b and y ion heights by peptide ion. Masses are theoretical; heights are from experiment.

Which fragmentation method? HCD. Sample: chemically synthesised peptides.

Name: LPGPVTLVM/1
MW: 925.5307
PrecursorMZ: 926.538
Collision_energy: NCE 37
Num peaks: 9
150.058 9 y1
211.144 38 b2
249.127 29 y2
268.166 39 b3
365.218 16 b4
464.287 24 b5
565.334 100 b6
678.419 13 b7
813.454 23 y8

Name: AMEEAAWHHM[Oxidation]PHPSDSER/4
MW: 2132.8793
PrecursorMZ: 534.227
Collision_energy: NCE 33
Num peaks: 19
175.119 30 y1
203.085 31 b2
345.656 44 y6^2
391.194 17 y3
414.186 8 y7^2
511.221 19 y12^3
536.230 13 y9^2
558.579 54 y14^3
593.253 18 y5
601.594 31 y15^3
604.759 35 y10^2
644.608 67 y16^3
673.289 48 y11^2
688.288 30 y17^3
690.305 100 y6
766.328 17 y12^2
801.847 12 y13^2
837.366 18 y14^2
924.417 19 y8

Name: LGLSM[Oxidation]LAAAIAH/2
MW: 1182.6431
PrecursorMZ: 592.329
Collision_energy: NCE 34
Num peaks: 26
156.077 100 y1
171.113 26 b2
227.114 72 y2
284.197 12 b3
333.700 1 y7^2
340.198 25 y3
371.229 7 b4
407.218 8 y8^2
411.235 25 y4
450.734 14 y9^2
482.272 39 y5
507.276 5 y10^2
518.264 11 b5
535.787 2 y11^2
553.309 63 y6
631.348 3 b6
666.393 46 y7
702.385 2 b7
773.423 3 b8
813.429 14 y8
844.460 5 b9
900.461 25 y9
957.544 1 b10
1013.545 1 y10
1028.581 1 b11
1070.566 5 y11